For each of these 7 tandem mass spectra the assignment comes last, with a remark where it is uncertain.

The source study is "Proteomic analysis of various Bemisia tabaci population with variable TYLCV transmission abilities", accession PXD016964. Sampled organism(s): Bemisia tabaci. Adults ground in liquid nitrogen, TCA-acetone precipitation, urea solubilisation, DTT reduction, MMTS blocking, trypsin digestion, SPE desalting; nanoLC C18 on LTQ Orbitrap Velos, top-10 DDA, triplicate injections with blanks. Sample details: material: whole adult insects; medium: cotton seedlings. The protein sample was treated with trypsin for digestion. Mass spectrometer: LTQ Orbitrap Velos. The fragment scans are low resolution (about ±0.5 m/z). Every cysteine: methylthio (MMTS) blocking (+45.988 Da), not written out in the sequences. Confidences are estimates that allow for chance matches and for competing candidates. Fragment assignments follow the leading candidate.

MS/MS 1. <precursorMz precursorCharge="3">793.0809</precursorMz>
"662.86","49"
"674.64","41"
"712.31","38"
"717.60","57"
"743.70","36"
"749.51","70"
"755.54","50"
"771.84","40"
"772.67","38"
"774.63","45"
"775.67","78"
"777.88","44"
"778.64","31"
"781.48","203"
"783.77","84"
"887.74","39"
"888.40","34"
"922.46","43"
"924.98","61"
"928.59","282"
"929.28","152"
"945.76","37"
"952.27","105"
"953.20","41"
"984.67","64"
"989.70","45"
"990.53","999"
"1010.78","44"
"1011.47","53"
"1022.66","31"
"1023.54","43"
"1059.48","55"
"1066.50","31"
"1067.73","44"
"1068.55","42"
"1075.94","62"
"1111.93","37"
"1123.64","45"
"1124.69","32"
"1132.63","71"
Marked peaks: none
Rank 1: no confident match

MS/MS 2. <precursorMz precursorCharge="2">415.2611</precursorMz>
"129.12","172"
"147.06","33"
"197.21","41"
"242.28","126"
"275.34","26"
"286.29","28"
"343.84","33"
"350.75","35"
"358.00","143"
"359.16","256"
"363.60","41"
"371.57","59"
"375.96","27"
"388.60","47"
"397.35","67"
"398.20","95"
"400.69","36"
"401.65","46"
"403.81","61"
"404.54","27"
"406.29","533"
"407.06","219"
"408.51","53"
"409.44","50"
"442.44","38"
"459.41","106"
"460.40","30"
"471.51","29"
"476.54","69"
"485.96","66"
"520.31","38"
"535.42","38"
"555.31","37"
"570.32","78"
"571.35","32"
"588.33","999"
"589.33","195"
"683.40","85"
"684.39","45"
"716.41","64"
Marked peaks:
  129.12 y_1-18
  147.06 y_1
  242.28 b_2
  275.34 y_2
  359.16 y_6^2
  406.29 p-18^2
  459.41 y_4
  460.40 y_4 13C
  555.31 b_5
  570.32 y_5-18
  588.33 y_5
  589.33 y_5 13C
  683.40 b_6
  684.39 b_6 13C
  716.41 y_6
Rank 1: LKEALQK
Probability correct: 0.85
Alternatives: LKEIAQK (confidence 0.10)
More than one peptide fits the precursor and some of the fragments.
Calculated mass: 828.5069 Da
Error: +0.9 ppm
Intensity explained: 66%
Bond coverage: 5 of 6
Residues the ladder does not order: A4-L5

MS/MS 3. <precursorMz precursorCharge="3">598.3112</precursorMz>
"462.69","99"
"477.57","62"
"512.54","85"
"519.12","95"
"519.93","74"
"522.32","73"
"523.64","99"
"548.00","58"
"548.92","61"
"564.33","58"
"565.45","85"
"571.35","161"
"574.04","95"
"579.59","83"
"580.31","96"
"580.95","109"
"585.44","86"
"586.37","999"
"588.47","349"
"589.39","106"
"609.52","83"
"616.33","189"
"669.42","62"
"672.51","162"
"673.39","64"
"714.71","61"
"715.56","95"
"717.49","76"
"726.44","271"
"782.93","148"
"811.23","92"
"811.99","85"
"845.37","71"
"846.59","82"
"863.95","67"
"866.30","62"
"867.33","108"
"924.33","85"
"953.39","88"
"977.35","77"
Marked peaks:
  580.31 b_11-18^2
  585.44 b_5
  616.33 y_5
  669.42 y_12^2
  717.49 y_13-18^2
  726.44 y_13^2
  782.93 y_14^2
  866.30 b_8
Rank 1: EVINEHSGPTIWVPSK
Probability correct: 0.85
Alternatives: n/a
Calculated mass: 1791.9155 Da
Error: -2.1 ppm
Intensity explained: 20%
Bond coverage: 6 of 15
Residues the ladder does not order: E1-V2, H6-G8, P9-I11, W12-K16

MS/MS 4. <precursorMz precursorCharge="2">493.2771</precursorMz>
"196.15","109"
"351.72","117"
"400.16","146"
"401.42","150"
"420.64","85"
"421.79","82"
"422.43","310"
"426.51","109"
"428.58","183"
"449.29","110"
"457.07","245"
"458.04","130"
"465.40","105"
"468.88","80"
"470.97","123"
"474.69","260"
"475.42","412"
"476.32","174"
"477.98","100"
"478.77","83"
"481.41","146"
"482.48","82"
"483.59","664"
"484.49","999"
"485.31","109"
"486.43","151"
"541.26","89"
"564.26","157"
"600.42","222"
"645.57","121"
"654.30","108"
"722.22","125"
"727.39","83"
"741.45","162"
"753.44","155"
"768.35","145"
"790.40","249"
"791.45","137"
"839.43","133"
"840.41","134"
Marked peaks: none
Rank 1: no peptide assigned

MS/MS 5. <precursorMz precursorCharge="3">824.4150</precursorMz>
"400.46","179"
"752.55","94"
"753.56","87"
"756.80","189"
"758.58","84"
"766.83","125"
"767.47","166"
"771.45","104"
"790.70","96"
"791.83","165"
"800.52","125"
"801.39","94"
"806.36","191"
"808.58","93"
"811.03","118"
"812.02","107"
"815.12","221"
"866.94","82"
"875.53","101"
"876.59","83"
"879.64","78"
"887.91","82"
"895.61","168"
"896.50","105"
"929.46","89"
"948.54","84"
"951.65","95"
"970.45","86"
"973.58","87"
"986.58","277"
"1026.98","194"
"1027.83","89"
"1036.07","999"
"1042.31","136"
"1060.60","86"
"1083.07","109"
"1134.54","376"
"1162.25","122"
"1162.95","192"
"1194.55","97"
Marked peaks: none
Rank 1: none found

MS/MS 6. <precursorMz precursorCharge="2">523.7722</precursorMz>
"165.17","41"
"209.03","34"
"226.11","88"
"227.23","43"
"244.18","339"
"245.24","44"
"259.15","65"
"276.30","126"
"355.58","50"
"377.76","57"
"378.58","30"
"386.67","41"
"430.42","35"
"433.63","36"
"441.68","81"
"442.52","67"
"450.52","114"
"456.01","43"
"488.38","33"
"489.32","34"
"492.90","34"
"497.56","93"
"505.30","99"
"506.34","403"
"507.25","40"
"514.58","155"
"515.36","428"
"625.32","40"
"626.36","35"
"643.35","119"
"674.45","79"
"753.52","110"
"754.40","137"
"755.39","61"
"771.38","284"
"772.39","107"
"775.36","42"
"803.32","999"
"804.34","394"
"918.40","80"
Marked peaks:
  226.11 y_2-18
  244.18 y_2
  259.15 b_2-17
  276.30 b_2
  450.52 y_7^2
  514.58 p-18^2
  625.32 y_5-18
  643.35 y_5
  674.45 b_5
  753.52 y_6-18
  754.40 y_6-17
  755.39 y_6-17 13C
  771.38 y_6
  772.39 y_6 13C
  775.36 a_6
  803.32 b_6
  804.34 b_6 13C
Rank 1: FQQNREPK
Probability correct: 0.90
Alternatives: n/a
Calculated mass: 1045.5305 Da
Error: -0.6 ppm
Intensity explained: 63%
Bond coverage: 5 of 7
Residues the ladder does not order: N4-R5, P7-K8

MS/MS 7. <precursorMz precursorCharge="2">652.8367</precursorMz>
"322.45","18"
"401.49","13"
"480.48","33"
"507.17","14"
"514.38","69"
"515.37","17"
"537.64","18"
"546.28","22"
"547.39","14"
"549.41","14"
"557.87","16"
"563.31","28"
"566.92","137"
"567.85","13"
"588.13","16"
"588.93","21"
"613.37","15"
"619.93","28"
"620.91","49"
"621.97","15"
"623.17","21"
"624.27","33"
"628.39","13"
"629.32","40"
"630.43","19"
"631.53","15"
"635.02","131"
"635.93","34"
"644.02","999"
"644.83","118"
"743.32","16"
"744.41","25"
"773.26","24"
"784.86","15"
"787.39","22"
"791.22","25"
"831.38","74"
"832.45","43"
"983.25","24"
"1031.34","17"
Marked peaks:
  514.38 y_4
  515.37 y_4 13C
  629.32 y_5
  630.43 y_5 13C
  644.02 p-18^2
  744.41 y_6
  773.26 b_7-18
  791.22 b_7
  831.38 y_7
  832.45 y_7 13C
Rank 1: ETDKSDDIIIR
Probability correct: 0.99
Alternatives: n/a
Calculated mass: 1303.6620 Da
Error: -2.4 ppm
Intensity explained: 59%
Bond coverage: 4 of 10
Residues the ladder does not order: E1-K4, I8-R11